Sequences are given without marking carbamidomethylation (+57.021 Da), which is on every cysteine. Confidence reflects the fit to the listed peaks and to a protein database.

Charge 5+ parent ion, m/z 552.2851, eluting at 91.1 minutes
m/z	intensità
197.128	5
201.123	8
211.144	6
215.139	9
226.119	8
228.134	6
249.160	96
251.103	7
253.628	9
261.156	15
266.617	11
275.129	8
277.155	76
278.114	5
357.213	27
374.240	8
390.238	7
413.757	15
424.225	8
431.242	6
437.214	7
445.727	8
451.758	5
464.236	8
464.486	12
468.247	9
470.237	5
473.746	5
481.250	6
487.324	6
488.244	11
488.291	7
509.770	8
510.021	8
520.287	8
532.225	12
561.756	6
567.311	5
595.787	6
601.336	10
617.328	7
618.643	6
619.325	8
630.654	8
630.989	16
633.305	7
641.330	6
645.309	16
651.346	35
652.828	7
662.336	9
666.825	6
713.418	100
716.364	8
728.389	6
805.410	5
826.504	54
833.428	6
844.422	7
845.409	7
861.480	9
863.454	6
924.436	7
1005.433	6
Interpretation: (carb)-HRPDLIDYDSLRKEDPLYNLNK (40%) or anything else (60%)
Assigned peaks: {"651.346": "y5", "357.213": "y3-NH3", "645.309": "b5-NH3", "261.156": "y2", "532.225": "b4-NH3", "266.617": "b4-NH3++", "601.336": "internal PLYNL", "861.480": "y7", "662.336": "b5", "445.727": "b7++", "374.240": "y3", "275.129": "b4++", "617.328": "y10++", "437.214": "b7-NH3++", "431.242": "y7++"}

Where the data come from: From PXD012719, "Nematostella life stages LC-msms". Origin (species): Nematostella vectensis. The peptides come from proteins digested with trypsin. Mass spectrometer: Q Exactive. Fragmentation method: HCD.